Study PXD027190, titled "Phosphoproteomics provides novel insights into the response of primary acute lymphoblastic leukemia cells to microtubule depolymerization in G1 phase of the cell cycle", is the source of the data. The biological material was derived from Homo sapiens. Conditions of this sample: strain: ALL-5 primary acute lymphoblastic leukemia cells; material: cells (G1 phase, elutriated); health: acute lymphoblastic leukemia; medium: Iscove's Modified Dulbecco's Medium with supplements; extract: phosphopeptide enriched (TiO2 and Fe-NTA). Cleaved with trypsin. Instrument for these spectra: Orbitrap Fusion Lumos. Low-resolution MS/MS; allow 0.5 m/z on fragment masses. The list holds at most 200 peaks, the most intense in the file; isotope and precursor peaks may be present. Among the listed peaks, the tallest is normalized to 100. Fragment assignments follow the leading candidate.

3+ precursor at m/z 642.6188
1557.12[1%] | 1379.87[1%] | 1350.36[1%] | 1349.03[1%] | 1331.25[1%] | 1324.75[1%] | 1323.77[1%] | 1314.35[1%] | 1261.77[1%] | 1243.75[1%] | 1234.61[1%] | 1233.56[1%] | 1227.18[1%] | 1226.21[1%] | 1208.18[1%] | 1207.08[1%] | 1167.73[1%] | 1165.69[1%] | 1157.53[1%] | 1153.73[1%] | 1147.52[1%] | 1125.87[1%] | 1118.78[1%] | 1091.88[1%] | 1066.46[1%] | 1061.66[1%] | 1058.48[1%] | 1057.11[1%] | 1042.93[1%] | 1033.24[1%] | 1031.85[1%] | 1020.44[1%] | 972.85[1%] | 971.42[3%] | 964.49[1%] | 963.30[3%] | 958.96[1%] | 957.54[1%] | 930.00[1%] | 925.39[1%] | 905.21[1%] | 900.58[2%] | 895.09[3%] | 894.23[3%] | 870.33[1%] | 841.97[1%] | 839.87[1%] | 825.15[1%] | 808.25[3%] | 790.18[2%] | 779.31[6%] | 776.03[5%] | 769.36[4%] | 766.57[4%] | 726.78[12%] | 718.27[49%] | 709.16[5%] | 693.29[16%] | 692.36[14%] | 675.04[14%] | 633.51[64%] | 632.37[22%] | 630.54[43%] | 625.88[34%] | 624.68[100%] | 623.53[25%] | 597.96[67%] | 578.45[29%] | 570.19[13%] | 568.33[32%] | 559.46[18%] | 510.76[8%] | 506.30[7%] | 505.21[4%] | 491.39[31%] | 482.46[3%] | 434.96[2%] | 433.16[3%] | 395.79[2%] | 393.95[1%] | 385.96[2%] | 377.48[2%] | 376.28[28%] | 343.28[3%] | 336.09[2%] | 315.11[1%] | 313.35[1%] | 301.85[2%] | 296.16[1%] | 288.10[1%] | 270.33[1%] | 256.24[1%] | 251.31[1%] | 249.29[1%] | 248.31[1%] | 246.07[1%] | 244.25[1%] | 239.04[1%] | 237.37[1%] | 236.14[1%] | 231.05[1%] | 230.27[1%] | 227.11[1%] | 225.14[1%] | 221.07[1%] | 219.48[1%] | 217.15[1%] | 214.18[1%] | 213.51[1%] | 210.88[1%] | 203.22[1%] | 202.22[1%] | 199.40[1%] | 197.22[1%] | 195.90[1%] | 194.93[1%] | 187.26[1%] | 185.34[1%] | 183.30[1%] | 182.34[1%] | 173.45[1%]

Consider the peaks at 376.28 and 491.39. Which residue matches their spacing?
They sit 115.11 apart, and that matches aspartate (D) (residue mass 115.03).

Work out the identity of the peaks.
376.28: y1 +K(+229.16) | 491.39: y2 +D | 578.45: y3 +S | 693.29: y4 +D | 808.25: y5 +D | 433.16: y6²⁺ +G | 343.28: b1 +(+229.16)-L | 506.30: b2 +Y | 692.36: b4 +AD | 779.31: b5 +S | 894.23: b6 +D | 675.04: b10²⁺ | 718.27: b11²⁺ +S | 776.03: b12²⁺ +D | 963.30: b7-H3PO4 | 482.46: b7-H3PO4²⁺ | 510.76: b8-H3PO4²⁺ | 568.33: b9-H3PO4²⁺ | 709.16: b11-H2O²⁺ | 726.78: b12-H3PO4²⁺ | 559.46: b3-H2O or b8²⁺ | 964.49: b7-H3PO4 isotope

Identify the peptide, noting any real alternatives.
(+229.16)-LYADSDS(+79.97)GDDSDK(+229.16) (prob. 0.85) / (+229.16)-LYADS(+79.97)DSGDDSDK(+229.16) (prob. 0.10)

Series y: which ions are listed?
y1, y2, y3, y4, y5 and y6.

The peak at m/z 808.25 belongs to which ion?
Assignment for m/z 808.25: y5, i.e. the last 5 residues (DDSDK), charge 1+.

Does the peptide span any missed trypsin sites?
No missed cleavages.